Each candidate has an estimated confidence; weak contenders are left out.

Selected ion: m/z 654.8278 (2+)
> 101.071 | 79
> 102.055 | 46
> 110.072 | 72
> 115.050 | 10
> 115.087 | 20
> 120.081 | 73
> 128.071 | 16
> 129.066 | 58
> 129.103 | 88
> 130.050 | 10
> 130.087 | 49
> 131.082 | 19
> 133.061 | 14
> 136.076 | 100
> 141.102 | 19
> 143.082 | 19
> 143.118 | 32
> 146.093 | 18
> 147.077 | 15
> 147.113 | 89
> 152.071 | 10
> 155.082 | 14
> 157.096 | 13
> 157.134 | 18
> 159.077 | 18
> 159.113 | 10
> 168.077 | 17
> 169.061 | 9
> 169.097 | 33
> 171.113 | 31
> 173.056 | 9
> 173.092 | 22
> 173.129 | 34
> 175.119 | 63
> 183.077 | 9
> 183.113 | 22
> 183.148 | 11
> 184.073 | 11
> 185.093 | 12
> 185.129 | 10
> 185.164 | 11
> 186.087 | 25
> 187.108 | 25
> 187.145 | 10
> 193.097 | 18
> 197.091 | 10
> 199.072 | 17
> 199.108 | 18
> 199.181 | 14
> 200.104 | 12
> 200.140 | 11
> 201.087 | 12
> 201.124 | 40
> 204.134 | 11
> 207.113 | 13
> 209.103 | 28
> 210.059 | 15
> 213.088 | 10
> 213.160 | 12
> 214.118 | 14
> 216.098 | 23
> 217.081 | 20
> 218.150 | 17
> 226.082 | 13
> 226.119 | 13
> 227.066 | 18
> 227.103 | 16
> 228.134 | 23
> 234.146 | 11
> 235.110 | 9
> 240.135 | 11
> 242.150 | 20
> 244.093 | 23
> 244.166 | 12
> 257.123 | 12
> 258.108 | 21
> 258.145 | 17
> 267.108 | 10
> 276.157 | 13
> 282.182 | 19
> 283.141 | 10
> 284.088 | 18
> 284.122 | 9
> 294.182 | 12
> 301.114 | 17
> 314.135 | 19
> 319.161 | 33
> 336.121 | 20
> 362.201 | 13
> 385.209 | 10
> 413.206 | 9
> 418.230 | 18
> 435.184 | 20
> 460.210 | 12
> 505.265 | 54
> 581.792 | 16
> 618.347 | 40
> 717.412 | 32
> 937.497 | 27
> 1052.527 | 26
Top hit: AGQDGYVISVGDK, 0.99
Modified residues: none; Chemical formula: C56H89N15O21; Calculated mass: 1307.6357 Da; Matched intensity: 34%; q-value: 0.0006; Protein match: Putative ATP-dependent RNA helicase ZK686.2 (ZK686.2, P34668); Species: Caenorhabditis elegans; Measured neutral mass: 1307.641 Da
Fragment annotation:
101.071  a2
129.066  b2
129.103  y1-H2O
130.087  y1-NH3
136.076  Imm-Y
147.113  y1
257.123  b3
301.114  int GQD
319.161  y3
336.121  int DGY
418.230  y4
435.184  int DGYV
505.265  y5
581.792  y11-H2O 2+
618.347  y6
717.412  y7
937.497  y9
1052.527  y10

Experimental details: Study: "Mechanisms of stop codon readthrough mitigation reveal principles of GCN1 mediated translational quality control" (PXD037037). The study covers Caenorhabditis elegans and Homo sapiens. Proteolytic enzyme: trypsin. Tandem mass spectra were obtained on Q Exactive HF by means of HCD fragmentation.